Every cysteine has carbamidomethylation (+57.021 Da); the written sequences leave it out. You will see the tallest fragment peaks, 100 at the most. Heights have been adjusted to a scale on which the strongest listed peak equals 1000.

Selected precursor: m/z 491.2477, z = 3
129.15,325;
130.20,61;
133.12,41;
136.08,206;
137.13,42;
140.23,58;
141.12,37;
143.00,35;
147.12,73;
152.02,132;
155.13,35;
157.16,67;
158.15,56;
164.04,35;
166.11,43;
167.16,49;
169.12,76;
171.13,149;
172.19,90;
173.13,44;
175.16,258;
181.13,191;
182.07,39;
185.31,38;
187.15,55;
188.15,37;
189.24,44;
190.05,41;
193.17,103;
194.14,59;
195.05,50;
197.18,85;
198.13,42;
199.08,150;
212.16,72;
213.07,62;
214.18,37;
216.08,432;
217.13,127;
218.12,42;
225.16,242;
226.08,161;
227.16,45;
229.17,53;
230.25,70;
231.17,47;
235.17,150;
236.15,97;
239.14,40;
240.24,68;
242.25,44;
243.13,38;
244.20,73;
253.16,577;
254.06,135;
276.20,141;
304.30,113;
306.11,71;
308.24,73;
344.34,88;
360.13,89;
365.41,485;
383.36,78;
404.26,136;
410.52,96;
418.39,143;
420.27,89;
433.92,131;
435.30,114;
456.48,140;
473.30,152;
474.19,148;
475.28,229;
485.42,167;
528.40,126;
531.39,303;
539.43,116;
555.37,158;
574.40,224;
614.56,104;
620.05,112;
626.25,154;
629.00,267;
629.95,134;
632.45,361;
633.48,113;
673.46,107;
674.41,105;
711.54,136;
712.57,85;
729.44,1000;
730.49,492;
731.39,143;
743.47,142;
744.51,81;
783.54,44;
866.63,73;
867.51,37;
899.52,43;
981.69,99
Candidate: SQFKDHPTLNER
Confidence: 0.99
Competing matches: none
Chemical formula: C63H98N20O21; Calculated mass: 1470.7215 Da; Precursor error: -0.2 ppm; Species: Homo sapiens; Observed mass: 1470.721 Da; Peptide ends: one end was not made by the enzyme; Order not shown by the fragments: S1-Q2, K4-D5
Fragment ions: 175.16 (y1), 304.30 (y2), 418.39 (y3), 531.39 (y4), 632.45 (y5), 729.44 (y6), 365.41 (y6^2), 866.63 (y7), 433.92 (y7^2), 555.37 (y9^2), 629.00 (y10^2), 216.08 (b2), 743.47 (b6), 157.16 (y1-H2O), 473.30 (b4-H2O), 485.42 (parent-H2O^3), 633.48 (y5 iso1), 730.49 (y6 iso1), 744.51 (b6 iso1), 867.51 (y7 iso1)

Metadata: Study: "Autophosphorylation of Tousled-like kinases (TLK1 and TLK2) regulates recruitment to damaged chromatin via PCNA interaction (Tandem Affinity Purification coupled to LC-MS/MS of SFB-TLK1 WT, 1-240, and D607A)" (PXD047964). organism=Homo sapiens. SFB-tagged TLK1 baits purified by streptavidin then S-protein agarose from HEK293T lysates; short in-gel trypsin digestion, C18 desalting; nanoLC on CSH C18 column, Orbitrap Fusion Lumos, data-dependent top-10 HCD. Conditions of this sample: strain: HEK293T; material: cells; treatment: tandem affinity purification with SFB-TLK1 bait; extract: streptavidin and S-protein affinity purified complexes. Digestion: trypsin. Acquisition was done on Orbitrap Fusion Lumos. MS2 resolution: low (0.5 m/z tolerance).